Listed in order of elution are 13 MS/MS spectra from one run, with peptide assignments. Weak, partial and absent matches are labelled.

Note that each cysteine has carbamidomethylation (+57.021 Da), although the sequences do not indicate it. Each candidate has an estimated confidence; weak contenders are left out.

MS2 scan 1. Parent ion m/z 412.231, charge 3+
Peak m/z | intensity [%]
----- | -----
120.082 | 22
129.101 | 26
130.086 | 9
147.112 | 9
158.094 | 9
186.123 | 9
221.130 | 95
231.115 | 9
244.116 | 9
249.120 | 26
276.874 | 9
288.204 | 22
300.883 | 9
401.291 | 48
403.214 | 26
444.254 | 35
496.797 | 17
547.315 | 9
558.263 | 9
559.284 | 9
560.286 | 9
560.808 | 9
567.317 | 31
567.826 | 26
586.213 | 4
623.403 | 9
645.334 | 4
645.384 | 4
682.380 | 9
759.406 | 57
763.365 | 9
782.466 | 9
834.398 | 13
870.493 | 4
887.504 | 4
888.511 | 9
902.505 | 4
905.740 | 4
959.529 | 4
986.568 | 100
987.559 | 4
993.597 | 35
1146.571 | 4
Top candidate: TFVKNDEIIR
Probability: 0.99
Other possibilities: none found
Theoretical neutral mass: 1233.6717 Da
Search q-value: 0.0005
Order not shown by the fragments: N5-E7, I9-R10
Matched peaks: 986.568 is y8+ | 221.130 is a2+ | 759.406 is y6+ | 401.291 is y3+ | 444.254 is y7++ | 567.317 is y9++ | 249.120 is b2+ | 120.082 is imm. F | 288.204 is y2+ | 834.398 is b7+ | 231.115 is b2-H2O+ | 158.094 is y1-NH3+ | 887.504 is y7+

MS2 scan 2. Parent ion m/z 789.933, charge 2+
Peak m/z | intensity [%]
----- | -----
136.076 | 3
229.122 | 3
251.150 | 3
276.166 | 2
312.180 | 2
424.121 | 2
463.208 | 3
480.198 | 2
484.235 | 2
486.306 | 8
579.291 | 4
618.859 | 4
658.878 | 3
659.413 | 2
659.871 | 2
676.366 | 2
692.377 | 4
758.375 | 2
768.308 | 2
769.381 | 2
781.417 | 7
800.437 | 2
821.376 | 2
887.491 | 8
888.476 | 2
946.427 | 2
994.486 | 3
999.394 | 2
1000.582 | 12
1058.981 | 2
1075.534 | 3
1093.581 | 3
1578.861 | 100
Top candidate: NIDHVLSGKEPLTR
Probability: 0.90
Other possibilities: none found
Theoretical neutral mass: 1577.8526 Da
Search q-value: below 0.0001
Order not shown by the fragments: N1-I2, H4-V5, S7-E10, P11-L12, T13-R14
Matched peaks: 1578.861 is precursor+ | 1000.582 is y9+ | 486.306 is y4+ | 887.491 is y8+ | 781.417 is precursor-NH3++ | 579.291 is b5+ | 618.859 is y11++ | 692.377 is b6+ | 1075.534 is b10-H2O+ | 1093.581 is b10+ | 276.166 is y2+ | 676.366 is y12++

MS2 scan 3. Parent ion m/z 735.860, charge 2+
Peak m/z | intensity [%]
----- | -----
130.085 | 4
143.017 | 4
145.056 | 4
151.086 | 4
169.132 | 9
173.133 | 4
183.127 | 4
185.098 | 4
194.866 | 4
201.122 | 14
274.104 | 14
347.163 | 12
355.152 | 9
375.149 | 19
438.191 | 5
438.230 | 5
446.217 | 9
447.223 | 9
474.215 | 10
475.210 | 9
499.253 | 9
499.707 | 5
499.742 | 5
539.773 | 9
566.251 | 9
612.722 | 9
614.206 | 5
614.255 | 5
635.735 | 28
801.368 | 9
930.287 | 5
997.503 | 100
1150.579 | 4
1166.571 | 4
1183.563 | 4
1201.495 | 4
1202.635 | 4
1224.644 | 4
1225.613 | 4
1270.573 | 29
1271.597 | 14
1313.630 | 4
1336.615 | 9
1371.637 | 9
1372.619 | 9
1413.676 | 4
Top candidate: VTSGEPVSMTTYAK
Probability: 0.90
Other possibilities: none found
Theoretical neutral mass: 1469.7072 Da
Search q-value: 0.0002
Order not shown by the fragments: G4-E5, P6-V7, S8-K14
Matched peaks: 997.503 is y9+ | 1270.573 is y12+ | 375.149 is internal-TSGE | 201.122 is b2+ | 474.215 is b5+ | 499.253 is y9++ | 801.368 is y7+ | 1371.637 is y13+ | 130.085 is y1-NH3+ | 1183.563 is y11+

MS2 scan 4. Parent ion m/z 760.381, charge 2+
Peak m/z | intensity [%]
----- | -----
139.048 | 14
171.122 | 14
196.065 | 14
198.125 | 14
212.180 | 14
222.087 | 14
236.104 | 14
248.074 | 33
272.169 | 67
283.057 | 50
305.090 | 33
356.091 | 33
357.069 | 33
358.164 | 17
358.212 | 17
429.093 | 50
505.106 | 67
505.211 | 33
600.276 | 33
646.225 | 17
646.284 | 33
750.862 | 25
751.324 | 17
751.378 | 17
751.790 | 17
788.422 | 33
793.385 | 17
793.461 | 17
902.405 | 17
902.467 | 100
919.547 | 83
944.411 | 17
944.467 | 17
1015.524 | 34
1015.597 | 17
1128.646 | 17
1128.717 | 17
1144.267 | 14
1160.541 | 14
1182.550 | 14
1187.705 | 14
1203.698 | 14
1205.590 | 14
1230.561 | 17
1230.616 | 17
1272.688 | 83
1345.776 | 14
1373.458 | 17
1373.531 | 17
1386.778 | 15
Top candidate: SCGSLLNTQTSVPR
Probability: 0.99
Other possibilities: none found
Theoretical neutral mass: 1518.7460 Da
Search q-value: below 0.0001
Order not shown by the fragments: S1-C2, T8-V12, P13-R14
Matched peaks: 902.467 is y8+ | 1272.688 is y12+ | 272.169 is y2+ | 248.074 is b2+ | 305.090 is b3+ | 505.211 is b5+ | 600.276 is b6-H2O+ | 788.422 is y7+ | 751.378 is precursor-H2O++ | 944.411 is b9-NH3+ | 1128.646 is y10+ | 1230.561 is b12-H2O+

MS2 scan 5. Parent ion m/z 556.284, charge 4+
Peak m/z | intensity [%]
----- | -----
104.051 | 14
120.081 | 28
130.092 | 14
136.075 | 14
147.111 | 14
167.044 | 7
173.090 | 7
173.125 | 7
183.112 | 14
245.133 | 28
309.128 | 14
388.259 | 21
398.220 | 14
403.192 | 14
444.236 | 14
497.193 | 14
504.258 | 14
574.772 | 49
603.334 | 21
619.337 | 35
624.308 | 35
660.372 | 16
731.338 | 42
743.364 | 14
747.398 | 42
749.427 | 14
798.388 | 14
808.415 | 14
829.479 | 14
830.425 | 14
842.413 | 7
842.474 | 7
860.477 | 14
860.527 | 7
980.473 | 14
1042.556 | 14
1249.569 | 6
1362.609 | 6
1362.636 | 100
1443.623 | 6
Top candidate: LSKDHAFYADVDLSGNTLQK
Probability: 0.90
Other possibilities: none found
Theoretical neutral mass: 2221.1015 Da
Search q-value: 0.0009
Order not shown by the fragments: L1-D10, G15-T17, L18-Q19
Matched peaks: 1362.636 is b12+ | 574.772 is b10++ | 747.398 is y7+ | 624.308 is b11++ | 120.081 is imm. F | 388.259 is y3+ | 660.372 is y6+ | 136.075 is imm. Y | 147.111 is y1+ | 183.112 is b2-H2O+ | 860.477 is y8+ | 173.125 is a2+ | 842.474 is y8-H2O+

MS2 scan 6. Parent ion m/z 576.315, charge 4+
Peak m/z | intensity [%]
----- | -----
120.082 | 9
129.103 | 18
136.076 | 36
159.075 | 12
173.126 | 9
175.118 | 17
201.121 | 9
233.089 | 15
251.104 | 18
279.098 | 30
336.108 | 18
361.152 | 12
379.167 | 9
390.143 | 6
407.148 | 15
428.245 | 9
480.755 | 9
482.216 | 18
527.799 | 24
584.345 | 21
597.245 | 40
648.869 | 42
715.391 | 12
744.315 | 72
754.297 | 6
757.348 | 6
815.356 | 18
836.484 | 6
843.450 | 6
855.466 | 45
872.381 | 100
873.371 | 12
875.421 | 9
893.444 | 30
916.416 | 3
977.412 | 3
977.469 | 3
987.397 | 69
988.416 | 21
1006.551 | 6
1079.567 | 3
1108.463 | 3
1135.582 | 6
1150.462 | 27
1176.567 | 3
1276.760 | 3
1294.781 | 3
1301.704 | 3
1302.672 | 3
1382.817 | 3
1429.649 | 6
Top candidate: GTLNKYESIELAKPVLQQDR
Probability: 0.90
Other possibilities: none found
Theoretical neutral mass: 2301.2329 Da
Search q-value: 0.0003
Order not shown by the fragments: G1-T2, L3-S8, A12-K13, P14-D19
Matched peaks: 855.466 is y7+ | 648.869 is y11++ | 136.076 is imm. Y | 893.444 is b8+ | 527.799 is y9++ | 584.345 is y10++ | 175.118 is y1+ | 159.075 is b2+ | 715.391 is y18+++ | 875.421 is b8-H2O+ | 428.245 is y7++ | 1135.582 is b10+ | 1302.672 is b12-NH3+
Probably mixed in: YDGAFDCFR/2 at m/z 575.73, with 279.098 is b2+ | 482.216 is y3+ | 597.245 is y4+ | 744.315 is y5+ | 987.397 is y8+

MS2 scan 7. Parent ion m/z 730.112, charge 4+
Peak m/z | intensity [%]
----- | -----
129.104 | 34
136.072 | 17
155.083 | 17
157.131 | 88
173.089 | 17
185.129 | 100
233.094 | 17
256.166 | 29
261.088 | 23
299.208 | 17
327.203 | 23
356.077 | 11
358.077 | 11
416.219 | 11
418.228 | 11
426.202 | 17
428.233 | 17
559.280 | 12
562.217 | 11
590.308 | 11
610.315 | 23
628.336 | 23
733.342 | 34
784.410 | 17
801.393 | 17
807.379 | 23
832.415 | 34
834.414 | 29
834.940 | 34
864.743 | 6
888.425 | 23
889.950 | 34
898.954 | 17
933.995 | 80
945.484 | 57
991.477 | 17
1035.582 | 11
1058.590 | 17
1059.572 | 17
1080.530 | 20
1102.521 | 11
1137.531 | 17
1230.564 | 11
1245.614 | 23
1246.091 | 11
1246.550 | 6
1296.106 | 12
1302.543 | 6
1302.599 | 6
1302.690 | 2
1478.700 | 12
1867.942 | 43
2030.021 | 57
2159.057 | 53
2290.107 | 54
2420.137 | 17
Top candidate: LAAATAEMEYAQTGAHDKIIVNDDLEK
Probability: 0.90
Other possibilities: none found
Theoretical neutral mass: 2916.4175 Da
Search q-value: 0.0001
Order not shown by the fragments: L1-A2, A6-E7, A11-K18, N22-K27
Matched peaks: 185.129 is b2+ | 157.131 is a2+ | 933.995 is y17++ | 945.484 is y8+ | 2030.021 is y18+ | 2290.107 is y20+ | 2159.057 is y19+ | 129.104 is y1-H2O+ | 733.342 is y6+ | 832.415 is y7+ | 889.950 is y16-NH3++ | 256.166 is b3+ | 327.203 is b4+ | 610.315 is b7-H2O+ | 628.336 is b7+ | 888.425 is b9+ | 1245.614 is y22++ | 1058.590 is y9+ | 299.208 is a4+ | 1296.106 is y23++

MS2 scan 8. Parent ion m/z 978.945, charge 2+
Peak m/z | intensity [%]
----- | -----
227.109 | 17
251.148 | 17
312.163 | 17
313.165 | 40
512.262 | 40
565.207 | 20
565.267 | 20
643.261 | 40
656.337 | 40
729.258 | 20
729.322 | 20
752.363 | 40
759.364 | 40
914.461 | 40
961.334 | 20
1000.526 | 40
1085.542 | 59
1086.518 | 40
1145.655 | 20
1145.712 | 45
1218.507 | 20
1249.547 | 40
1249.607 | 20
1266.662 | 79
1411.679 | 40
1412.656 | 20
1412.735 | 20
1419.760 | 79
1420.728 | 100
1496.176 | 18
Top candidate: VAMDEYYSELMLGGHNK
Probability: 0.60
Other possibilities: none found
Matched peaks: 1085.542 is y10+ | 512.262 is y5+ | 1411.679 is y12+

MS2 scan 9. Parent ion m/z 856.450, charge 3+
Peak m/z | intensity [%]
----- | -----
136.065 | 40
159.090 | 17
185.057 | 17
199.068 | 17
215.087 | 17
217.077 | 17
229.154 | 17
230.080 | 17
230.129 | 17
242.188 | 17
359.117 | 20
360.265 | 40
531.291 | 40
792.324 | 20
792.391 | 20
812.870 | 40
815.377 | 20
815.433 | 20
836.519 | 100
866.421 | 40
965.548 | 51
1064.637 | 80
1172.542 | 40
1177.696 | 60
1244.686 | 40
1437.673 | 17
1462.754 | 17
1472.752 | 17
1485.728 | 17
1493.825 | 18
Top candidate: NDEEDAKEKLFALVEPVHVASVK
Probability: 0.90
Other possibilities: none found
Theoretical neutral mass: 2566.3279 Da
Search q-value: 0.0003
Order not shown by the fragments: N1-D2, E4-L10, F11-A12, L13-V14, P16-K23
Matched peaks: 1177.696 is y11+ | 965.548 is y9+ | 866.421 is b15++ | 1172.542 is b10+ | 359.117 is b3+ | 229.154 is y2-NH3+ | 230.080 is b2+ | 1485.728 is b13-H2O+

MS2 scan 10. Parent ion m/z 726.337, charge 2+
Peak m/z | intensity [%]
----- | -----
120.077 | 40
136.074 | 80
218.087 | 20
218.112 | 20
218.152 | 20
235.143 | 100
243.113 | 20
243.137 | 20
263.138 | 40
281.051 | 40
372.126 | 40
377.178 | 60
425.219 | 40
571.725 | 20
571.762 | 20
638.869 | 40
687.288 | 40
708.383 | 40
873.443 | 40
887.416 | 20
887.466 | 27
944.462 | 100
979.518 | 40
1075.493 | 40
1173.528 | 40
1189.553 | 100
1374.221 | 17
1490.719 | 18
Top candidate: YVNMGSIFDFMK
Probability: 0.90
Other possibilities: none found
Theoretical neutral mass: 1450.6625 Da
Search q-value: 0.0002
Order not shown by the fragments: Y1-V2, S6-D9, F10-K12
Matched peaks: 235.143 is a2+ | 944.462 is y8+ | 1189.553 is y10+ | 136.074 is imm. Y | 377.178 is b3+ | 120.077 is imm. F | 263.138 is b2+ | 425.219 is y3+ | 1075.493 is y9+ | 887.416 is y7+

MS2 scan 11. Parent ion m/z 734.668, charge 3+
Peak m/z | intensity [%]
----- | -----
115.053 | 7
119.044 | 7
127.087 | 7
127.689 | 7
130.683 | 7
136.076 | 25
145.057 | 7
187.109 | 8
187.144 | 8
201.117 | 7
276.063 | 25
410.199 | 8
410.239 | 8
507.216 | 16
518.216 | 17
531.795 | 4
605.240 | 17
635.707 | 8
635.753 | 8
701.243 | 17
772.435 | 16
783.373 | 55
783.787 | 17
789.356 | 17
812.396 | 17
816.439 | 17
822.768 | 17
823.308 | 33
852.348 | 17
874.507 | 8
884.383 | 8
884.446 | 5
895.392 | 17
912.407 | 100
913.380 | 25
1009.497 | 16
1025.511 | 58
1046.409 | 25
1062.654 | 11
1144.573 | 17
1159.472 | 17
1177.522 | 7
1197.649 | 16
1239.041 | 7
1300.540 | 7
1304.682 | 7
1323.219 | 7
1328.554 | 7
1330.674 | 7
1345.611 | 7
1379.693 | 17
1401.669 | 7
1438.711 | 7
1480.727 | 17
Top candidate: DCPWYTGPSLLEYLDNMK
Probability: 0.90
Other possibilities: none found
Theoretical neutral mass: 2200.9809 Da
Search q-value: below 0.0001
Order not shown by the fragments: D1-C2, P3-Y5, G7-L10, Y13-L14, D15-K18
Matched peaks: 912.407 is y7+ | 1025.511 is y8+ | 783.373 is y6+ | 823.308 is b6+ | 276.063 is b2+ | 1046.409 is b9-H2O+ | 136.076 is imm. Y | 895.392 is y7-NH3+ | 1159.472 is b10-H2O+ | 1379.693 is y12+ | 1480.727 is y13+ | 507.216 is y4+

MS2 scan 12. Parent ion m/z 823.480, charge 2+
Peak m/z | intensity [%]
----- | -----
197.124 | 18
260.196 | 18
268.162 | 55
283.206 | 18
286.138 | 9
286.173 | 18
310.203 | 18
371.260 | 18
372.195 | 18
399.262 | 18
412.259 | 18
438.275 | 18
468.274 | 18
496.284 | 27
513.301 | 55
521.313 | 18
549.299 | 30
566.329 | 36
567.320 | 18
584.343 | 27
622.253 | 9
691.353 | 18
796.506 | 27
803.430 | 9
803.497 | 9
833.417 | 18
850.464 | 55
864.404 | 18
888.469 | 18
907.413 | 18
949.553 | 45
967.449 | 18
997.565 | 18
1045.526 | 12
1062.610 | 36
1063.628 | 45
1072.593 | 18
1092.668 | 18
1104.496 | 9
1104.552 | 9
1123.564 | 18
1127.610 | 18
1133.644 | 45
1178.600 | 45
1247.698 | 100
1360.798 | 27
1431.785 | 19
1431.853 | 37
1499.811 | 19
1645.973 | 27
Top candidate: LTALNALVNSLEFIK
Probability: 0.99
Other possibilities: none found
Theoretical neutral mass: 1644.9451 Da
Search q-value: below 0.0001
Order not shown by the fragments: L1-A3, N9-S10, L11-F13, I14-K15
Matched peaks: 1247.698 is y11+ | 268.162 is b3-H2O+ | 513.301 is b5+ | 850.464 is y7+ | 949.553 is y8+ | 1133.644 is y10+ | 566.329 is b6-H2O+ | 1062.610 is y9+ | 496.284 is b5-NH3+ | 584.343 is b6+ | 796.506 is b8+ | 1360.798 is y12+ | 260.196 is y2+ | 286.173 is b3+ | 399.262 is b4+ | 567.320 is b6-NH3+ | 997.565 is b10+

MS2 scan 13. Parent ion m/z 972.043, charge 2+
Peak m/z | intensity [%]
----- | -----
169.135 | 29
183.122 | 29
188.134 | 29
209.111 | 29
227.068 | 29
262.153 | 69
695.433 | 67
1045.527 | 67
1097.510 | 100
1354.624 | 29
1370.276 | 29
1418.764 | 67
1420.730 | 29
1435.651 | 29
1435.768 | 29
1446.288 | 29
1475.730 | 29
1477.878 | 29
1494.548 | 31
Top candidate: LAIIGGGIIGLEMASVWSR
Probability: 0.60
Other possibilities: none found
Matched peaks: 262.153 is y2+ | 695.433 is b8+ | 1418.764 is y13+

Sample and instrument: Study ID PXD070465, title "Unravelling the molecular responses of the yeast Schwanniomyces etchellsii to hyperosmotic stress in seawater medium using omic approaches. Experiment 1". Conditions of this sample: organism: Schwanniomyces etchellsii; strain: CECT 11406; material: yeast cells. Protease for the digest: trypsin. Which instrument? TripleTOF 6600+.